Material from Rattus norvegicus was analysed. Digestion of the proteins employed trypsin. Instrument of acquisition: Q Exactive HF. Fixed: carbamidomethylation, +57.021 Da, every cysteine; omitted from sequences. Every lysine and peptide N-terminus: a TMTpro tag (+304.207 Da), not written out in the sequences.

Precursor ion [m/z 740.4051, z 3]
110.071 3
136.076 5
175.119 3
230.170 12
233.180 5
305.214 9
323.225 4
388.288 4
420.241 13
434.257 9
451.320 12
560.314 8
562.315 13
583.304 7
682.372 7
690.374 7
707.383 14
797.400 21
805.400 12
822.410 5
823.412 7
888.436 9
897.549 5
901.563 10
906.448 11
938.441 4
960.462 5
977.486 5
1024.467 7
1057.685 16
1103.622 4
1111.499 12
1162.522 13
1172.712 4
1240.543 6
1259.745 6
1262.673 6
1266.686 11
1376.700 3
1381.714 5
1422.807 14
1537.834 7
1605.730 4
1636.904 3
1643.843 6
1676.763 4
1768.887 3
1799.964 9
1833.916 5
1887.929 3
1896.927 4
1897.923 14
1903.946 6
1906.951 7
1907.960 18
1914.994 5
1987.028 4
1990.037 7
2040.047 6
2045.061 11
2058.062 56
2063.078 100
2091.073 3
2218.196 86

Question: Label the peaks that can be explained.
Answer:
- y1, 451.320
- y4, 1057.685
- y5, 1172.712
- y6, 1259.745
- y7, 1422.807
- y8, 1537.834
- y9, 1636.904
- y10, 1799.964
- b1, 420.241
- b2, 583.304
- b3, 682.372
- b4, 797.400
- b5, 960.462
- b7, 1162.522
- b10, 1768.887
- imm. Y, 136.076
- whole tag, 305.214

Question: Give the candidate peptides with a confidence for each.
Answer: DYVDYSDSSKK
ID confidence: 99%
Could also be: none

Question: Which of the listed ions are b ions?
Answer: b1, b2, b3, b4, b5, b7 and b10.

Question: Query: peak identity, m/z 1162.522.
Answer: m/z 1162.522 is due to b7, that is, the first 7 residues (DYVDYSD), charge 1+.

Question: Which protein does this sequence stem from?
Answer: H/ACA ribonucleoprotein complex subunit DKC1 (Dkc1, P40615), residues 416 to 426.